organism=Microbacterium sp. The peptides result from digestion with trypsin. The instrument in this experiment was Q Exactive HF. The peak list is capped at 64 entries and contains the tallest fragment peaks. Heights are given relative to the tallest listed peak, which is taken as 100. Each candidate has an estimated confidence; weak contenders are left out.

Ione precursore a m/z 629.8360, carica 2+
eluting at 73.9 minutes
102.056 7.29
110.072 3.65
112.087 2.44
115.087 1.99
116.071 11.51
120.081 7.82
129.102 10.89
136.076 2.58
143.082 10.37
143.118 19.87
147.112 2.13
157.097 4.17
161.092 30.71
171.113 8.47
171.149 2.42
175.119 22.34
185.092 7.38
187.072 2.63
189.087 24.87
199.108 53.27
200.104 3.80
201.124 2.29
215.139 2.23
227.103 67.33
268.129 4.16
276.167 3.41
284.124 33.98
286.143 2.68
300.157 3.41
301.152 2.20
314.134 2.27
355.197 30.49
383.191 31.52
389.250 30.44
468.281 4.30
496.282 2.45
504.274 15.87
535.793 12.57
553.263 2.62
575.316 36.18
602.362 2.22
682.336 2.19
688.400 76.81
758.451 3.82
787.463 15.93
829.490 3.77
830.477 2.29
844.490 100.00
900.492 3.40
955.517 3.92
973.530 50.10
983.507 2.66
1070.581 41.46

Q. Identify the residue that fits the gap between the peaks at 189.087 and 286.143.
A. A gap of 97.056 fits proline (P), residue mass 97.053.

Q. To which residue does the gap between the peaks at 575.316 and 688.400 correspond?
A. Observed difference: 113.084. Matching residue: leucine or isoleucine (L/I). Residue mass: 113.084.

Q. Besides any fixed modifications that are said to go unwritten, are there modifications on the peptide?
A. No, nothing to report.

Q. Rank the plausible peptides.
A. TSPEGVLADLTR
Reliability: 99%
Alternatives: none

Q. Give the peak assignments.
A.
m/z 175.12: y1+
m/z 276.17: y2+
m/z 389.25: y3+
m/z 504.27: y4+
m/z 575.32: y5+
m/z 688.40: y6+
m/z 787.46: y7+
m/z 844.49: y8+
m/z 973.53: y9+
m/z 1070.58: y10+
m/z 535.79: y10++
m/z 189.09: b2+
m/z 286.14: b3+
m/z 983.51: b10+
m/z 955.52: y9-H2O+
m/z 268.13: b3-H2O+
m/z 553.26: b6-H2O+
m/z 161.09: a2+
m/z 129.10: int GV-CO
m/z 157.10: int GV
m/z 185.09: int SP
m/z 187.07: int EG
m/z 199.11: int PE-CO
m/z 215.14: int LT
m/z 227.10: int PE
m/z 284.12: int PEG
m/z 300.16: int LAD
m/z 314.13: int SPE
m/z 383.19: int PEGV
m/z 102.06: immonium E
m/z 112.09: immonium R-NH3

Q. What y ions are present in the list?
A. y1, y2, y3, y4, y5, y6, y7, y8, y9 and y10.

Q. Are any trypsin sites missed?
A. None.

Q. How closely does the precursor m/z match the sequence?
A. With a calculated m/z of 629.8355, the error comes to +0.8 ppm.